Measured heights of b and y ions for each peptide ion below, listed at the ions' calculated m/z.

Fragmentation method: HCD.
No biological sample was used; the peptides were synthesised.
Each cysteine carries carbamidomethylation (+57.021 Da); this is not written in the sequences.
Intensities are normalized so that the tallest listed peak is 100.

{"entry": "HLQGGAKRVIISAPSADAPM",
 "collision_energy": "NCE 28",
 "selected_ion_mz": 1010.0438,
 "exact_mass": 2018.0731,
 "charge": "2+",
 "Mz": [247.111, 251.150, 318.148, 379.209, 666.399, 688.297, 714.925, 758.441, 759.334, 793.960, 846.366, 851.473, 884.972, 886.992, 935.518, 941.514, 1060.637, 1173.721, 1331.791, 1640.879, 1701.939, 1768.937, 1772.977],
 "y": [29, 12, 4, 2, 6, 13, 2, 2, 4, 12, 4, 62, 4, 100, 10, 4, 6, 10, 17, 2, 4, 2, 8],
 "ion": ["y2", "b2", "y3", "b3", "b13^2+", "y7", "b14^2+", "b15^2+", "y8", "b16^2+", "y9", "b17^2+", "y18^2+", "b18^2+", "b19^2+", "y19^2+", "b10", "b11", "b13", "y17", "b17", "y18", "b18"]}

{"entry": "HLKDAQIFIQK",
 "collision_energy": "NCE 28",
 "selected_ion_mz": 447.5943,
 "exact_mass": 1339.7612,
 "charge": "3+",
 "Mz": [147.113, 247.640, 251.150, 268.166, 275.171, 283.158, 347.188, 379.245, 388.255, 388.737, 403.730, 477.264, 494.272, 533.806, 535.324, 545.816, 565.309, 602.358, 648.408, 693.368, 776.466, 806.452, 953.520, 962.531, 1066.604],
 "y": [47, 10, 24, 6, 35, 15, 15, 4, 36, 6, 31, 43, 10, 13, 100, 11, 12, 12, 61, 43, 13, 18, 24, 6, 8],
 "ion": ["y1", "b4^2+", "b2", "y4^2+", "y2", "b5^2+", "b6^2+", "b3", "y3", "y6^2+", "b7^2+", "b8^2+", "b4", "b9^2+", "y4", "y9^2+", "b5", "y10^2+", "y5", "b6", "y6", "b7", "b8", "y8", "b9"]}

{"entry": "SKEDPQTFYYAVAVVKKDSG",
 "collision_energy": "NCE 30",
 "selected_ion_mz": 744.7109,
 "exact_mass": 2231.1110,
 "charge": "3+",
 "Mz": [163.071, 173.092, 216.134, 317.182, 345.177, 366.716, 393.685, 402.235, 406.193, 451.769, 460.204, 467.219, 487.287, 534.288, 548.751, 568.819, 630.283, 633.357, 650.351, 665.801, 685.315, 715.335, 723.885, 732.425, 750.854, 774.409, 786.363, 800.388, 803.462, 838.438, 886.965, 902.531, 933.431, 944.478, 973.568, 1008.999, 1035.531, 1096.495, 1136.631, 1259.558, 1299.694, 1330.595, 1429.663, 1446.763, 1547.810],
 "y": [11, 19, 54, 4, 26, 17, 6, 34, 39, 30, 62, 10, 15, 60, 21, 14, 25, 65, 15, 43, 9, 12, 5, 58, 9, 8, 12, 5, 98, 4, 100, 44, 31, 24, 36, 26, 4, 36, 21, 11, 13, 32, 4, 6, 4],
 "ion": ["y2", "b3^2+", "b2", "y6^2+", "b3", "y7^2+", "b7^2+", "y8^2+", "y4", "y9^2+", "b4", "b8^2+", "y10^2+", "y5", "b9^2+", "y11^2+", "b10^2+", "y6", "y12^2+", "b11^2+", "b6", "b12^2+", "y13^2+", "y7", "b13^2+", "y14^2+", "b7", "b14^2+", "y8", "y15^2+", "y16^2+", "y9", "b8", "y17^2+", "y10", "y18^2+", "b18^2+", "b9", "y11", "b10", "y12", "b11", "b12", "y13", "y14"]}

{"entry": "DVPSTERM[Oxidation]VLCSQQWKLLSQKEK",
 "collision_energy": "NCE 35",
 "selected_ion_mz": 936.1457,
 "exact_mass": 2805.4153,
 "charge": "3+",
 "Mz": [147.113, 215.103, 276.155, 312.155, 404.250, 487.306, 532.309, 619.341, 732.425, 845.509, 888.477, 973.604, 1144.567, 1159.683, 1296.667],
 "y": [74, 54, 66, 9, 53, 16, 26, 98, 72, 100, 13, 74, 21, 42, 23],
 "ion": ["y1", "b2", "y2", "b3", "y3", "y8^2+", "y4", "y5", "y6", "y7", "y14^2+", "y8", "b10", "y9", "y21^2+"]}

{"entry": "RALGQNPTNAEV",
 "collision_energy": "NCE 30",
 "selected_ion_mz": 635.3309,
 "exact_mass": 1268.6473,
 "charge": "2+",
 "Mz": [118.086, 228.146, 247.129, 341.230, 419.730, 476.752, 512.270, 526.310, 576.791, 630.309, 640.353, 838.453, 952.496, 1023.533, 1152.576],
 "y": [5, 3, 6, 9, 8, 8, 100, 16, 6, 10, 67, 23, 21, 25, 10],
 "ion": ["y1", "b2", "y2", "b3", "b8^2+", "b9^2+", "b10^2+", "b5", "b11^2+", "y6", "b6", "b8", "b9", "b10", "b11"]}

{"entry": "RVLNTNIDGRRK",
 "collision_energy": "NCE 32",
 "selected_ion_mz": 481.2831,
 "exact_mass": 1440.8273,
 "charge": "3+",
 "Mz": [147.113, 258.672, 369.261, 483.304, 570.318, 584.352, 593.836, 643.370, 648.368, 698.394, 926.505],
 "y": [13, 100, 9, 17, 17, 9, 13, 13, 9, 17, 39],
 "ion": ["y1", "y4^2+", "b3", "b4", "b10^2+", "b5", "y10^2+", "y11^2+", "b11^2+", "b6", "b8"]}

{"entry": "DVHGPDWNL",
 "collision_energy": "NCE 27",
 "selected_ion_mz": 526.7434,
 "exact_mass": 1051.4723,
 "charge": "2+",
 "Mz": [132.102, 215.103, 246.145, 352.162, 404.175, 409.183, 461.196, 506.236, 621.263, 807.342, 921.385],
 "y": [59, 3, 34, 29, 33, 12, 30, 7, 92, 83, 100],
 "ion": ["y1", "b2", "y2", "b3", "b7^2+", "b4", "b8^2+", "b5", "b6", "b7", "b8"]}

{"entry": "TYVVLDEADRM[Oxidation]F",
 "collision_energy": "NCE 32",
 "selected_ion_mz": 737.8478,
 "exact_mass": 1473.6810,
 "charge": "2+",
 "Mz": [166.086, 265.118, 313.122, 364.187, 463.255, 469.223, 584.250, 655.287, 784.329, 899.356, 1012.440, 1111.509, 1162.574, 1210.577, 1309.609],
 "y": [6, 100, 2, 56, 10, 8, 7, 12, 18, 37, 45, 35, 2, 20, 1],
 "ion": ["y1", "b2", "y2", "b3", "b4", "y3", "y4", "y5", "y6", "y7", "y8", "y9", "b10", "y10", "b11"]}

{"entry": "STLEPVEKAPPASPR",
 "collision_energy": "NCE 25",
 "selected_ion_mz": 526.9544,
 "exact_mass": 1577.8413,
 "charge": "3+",
 "Mz": [189.087, 264.150, 302.171, 312.677, 412.243, 430.241, 431.214, 476.764, 478.258, 526.298, 526.785, 527.294, 574.825, 624.346, 639.346, 654.346, 695.383, 695.888, 746.412, 756.377, 823.478, 952.521, 955.509],
 "y": [17, 2, 5, 28, 1, 2, 9, 2, 3, 4, 4, 44, 100, 26, 23, 1, 6, 54, 3, 1, 2, 1, 8],
 "ion": ["b2", "y5^2+", "b3", "y6^2+", "y8^2+", "y4", "b4", "y9^2+", "b9^2+", "y10^2+", "b10^2+", "y5", "y11^2+", "y6", "y12^2+", "b13^2+", "y7", "y13^2+", "y14^2+", "b7", "y8", "y9", "b9"]}

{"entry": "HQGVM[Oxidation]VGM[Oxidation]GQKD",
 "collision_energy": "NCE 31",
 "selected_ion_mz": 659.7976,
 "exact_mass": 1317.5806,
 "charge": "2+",
 "Mz": [262.140, 266.125, 323.146, 363.174, 422.215, 436.691, 447.220, 569.250, 591.268, 594.255, 651.277, 668.318, 725.340, 750.345, 872.375, 897.380, 996.449, 1053.470, 1057.455, 1181.529],
 "y": [48, 100, 4, 6, 25, 4, 14, 21, 13, 6, 43, 25, 21, 14, 14, 9, 5, 57, 31, 16],
 "ion": ["y2", "b2", "b3", "b7^2+", "b4", "b8^2+", "y4", "b5", "y11^2+", "y5", "y6", "b6", "b7", "y7", "b8", "y8", "y9", "y10", "b10", "y11"]}

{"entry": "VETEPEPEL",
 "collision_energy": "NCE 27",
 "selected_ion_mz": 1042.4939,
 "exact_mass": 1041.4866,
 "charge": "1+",
 "Mz": [229.118, 261.145, 330.166, 358.197, 459.209, 487.240, 556.261, 584.293, 685.304, 713.335, 814.383, 911.399],
 "y": [8, 2, 5, 100, 15, 3, 4, 72, 18, 3, 2, 3],
 "ion": ["b2", "y2", "b3", "y3", "b4", "y4", "b5", "y5", "b6", "y6", "y7", "b8"]}